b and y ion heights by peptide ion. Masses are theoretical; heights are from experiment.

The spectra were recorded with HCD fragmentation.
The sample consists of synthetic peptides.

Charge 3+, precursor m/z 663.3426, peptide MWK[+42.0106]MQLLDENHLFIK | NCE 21
147.11 3 y1
260.20 1 y2
318.13 16 b2
407.27 2 y3
430.71 1 b6++
488.23 16 b3
508.26 4 y8++
564.81 2 y9++
619.27 2 b4
621.35 5 y10++
685.38 7 y11++
734.84 2 b11++
747.33 5 b5
750.90 48 y12++
771.45 1 y6
791.38 3 b12++
835.95 100 y13++
860.42 5 b6
864.92 4 b13++
900.49 1 y7
921.46 2 b14++
928.99 33 y14++
1015.52 7 y8
1128.60 4 y9
1241.69 2 y10

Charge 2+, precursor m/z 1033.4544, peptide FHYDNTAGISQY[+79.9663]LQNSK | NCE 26
234.14 13 y2
285.13 100 b2
348.19 31 y3
448.20 31 b3
476.25 19 y4
563.22 32 b4
589.33 22 y5
677.27 20 b5
778.32 21 b6
832.36 22 y6
849.35 34 b7
891.39 16 y15++
906.37 20 b8
916.89 4 b15++
959.92 38 y16++
960.42 36 y7
1019.46 71 b9
1047.45 95 y8
1106.49 13 b10
1160.53 14 y9
1217.56 61 y10
1234.55 9 b11
1288.59 34 y11
1389.64 19 y12
1477.58 14 b12
1503.68 23 y13
1590.66 14 b13
1618.71 15 y14
1718.72 14 b14
1781.77 30 y15

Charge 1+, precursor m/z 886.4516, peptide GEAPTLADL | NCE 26
187.07 1 b2
247.13 3 y2
258.11 6 b3
355.16 3 b4
431.25 6 y4
456.21 8 b5
532.30 1 y5
569.29 60 b6
629.35 100 y6
640.33 56 b7
700.39 27 y7
755.36 18 b8

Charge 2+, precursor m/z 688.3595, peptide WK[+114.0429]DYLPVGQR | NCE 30
175.12 4 y1
303.18 1 y2
360.20 9 y3
429.22 10 b2
459.27 4 y4
544.25 8 b3
556.32 82 y5
595.32 9 y9++
669.40 22 y6
707.31 2 b4
820.40 9 b5
832.47 28 y7
947.49 100 y8
1016.52 2 b7
1189.63 10 y9
1201.60 3 b9

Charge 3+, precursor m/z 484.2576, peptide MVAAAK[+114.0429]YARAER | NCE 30
175.12 3 y1
231.12 7 b2
302.15 2 b3
504.27 2 y7++
539.79 8 y8++
575.31 17 y9++
610.83 100 y10++
660.36 23 y11++

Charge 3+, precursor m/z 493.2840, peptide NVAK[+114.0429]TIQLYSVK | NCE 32
147.11 48 y1
214.12 62 b2
246.18 22 y2
248.64 2 y4++
285.16 9 b3
333.21 52 y3
496.28 75 y4
597.35 14 y9++
609.36 96 y5
628.34 6 b5
632.87 19 y10++
737.42 88 y6
850.50 38 y7
951.55 100 y8

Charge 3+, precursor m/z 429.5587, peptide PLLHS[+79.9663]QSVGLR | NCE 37
175.12 100 y1
211.14 25 b2
231.15 11 b4++
288.20 6 y2
324.23 5 b3
330.20 3 y6++
345.22 80 y3
444.29 38 y4
461.29 3 b4
482.22 13 y8++
531.32 53 y5
659.38 32 y6
826.38 5 y7

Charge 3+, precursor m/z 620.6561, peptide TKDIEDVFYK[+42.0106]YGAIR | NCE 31
175.12 11 y1
230.15 4 b2
288.20 4 y2
290.17 2 y5++
345.18 4 b3
351.67 2 b6++
359.24 6 y3
375.22 7 y6++
416.26 54 y4
456.75 9 y7++
458.26 2 b4
530.28 2 y8++
579.32 100 y5
587.30 4 b5
702.33 17 b6
749.43 50 y6
801.40 27 b7
912.49 44 y7
948.47 18 b8
1059.56 12 y8
1111.53 10 b9
1281.64 4 b10

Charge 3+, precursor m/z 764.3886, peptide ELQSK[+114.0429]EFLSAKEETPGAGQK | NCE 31
147.11 14 y1
243.13 14 b2
275.17 4 y2
332.19 15 y3
371.19 7 b3
403.23 5 y4
460.25 5 y5
522.77 22 y10++
557.30 90 y6
558.29 23 y11++
601.80 40 y12++
658.35 55 y7
731.88 32 y14++
787.39 47 y8
796.40 47 y15++
829.41 6 b6
916.44 60 y9
917.47 40 y16++
960.99 100 y17++
1025.02 28 y18++
1044.53 21 y10
1115.57 16 y11
1202.60 35 y12
1315.69 9 y13

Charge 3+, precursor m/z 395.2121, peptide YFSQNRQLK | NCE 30
147.11 26 y1
260.20 8 y2
311.14 1 b2
329.70 2 y5++
388.26 1 y3
393.73 11 y6++
437.25 100 y7++
510.78 79 y8++
544.36 4 y4
658.40 25 y5
786.46 13 y6
873.49 13 y7

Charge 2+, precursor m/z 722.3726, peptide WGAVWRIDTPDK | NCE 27
147.11 14 y1
315.15 29 b3
359.19 43 y3
460.24 71 y4
629.33 14 y11++
984.51 100 b8
1030.53 29 y8
1085.55 57 b9
1297.63 29 b11

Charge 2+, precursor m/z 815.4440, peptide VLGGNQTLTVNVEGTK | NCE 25
147.11 5 y1
213.16 27 b2
248.16 3 y2
270.18 7 b3
305.18 26 y3
327.20 5 b4
434.22 28 y4
441.25 16 b5
533.29 13 y5
569.30 17 b6
595.32 3 y11++
647.34 60 y6
652.35 12 y12++
670.35 15 b7
680.86 3 y13++
709.37 41 y14++
746.40 33 y7
765.91 36 y15++
783.44 14 b8
847.45 100 y8
884.48 6 b9
960.54 71 y9
983.55 6 b10
1061.58 79 y10
1097.59 3 b11
1189.64 24 y11
1196.66 6 b12
1303.69 9 y12
1325.71 3 b13
1360.71 9 y13
1417.73 42 y14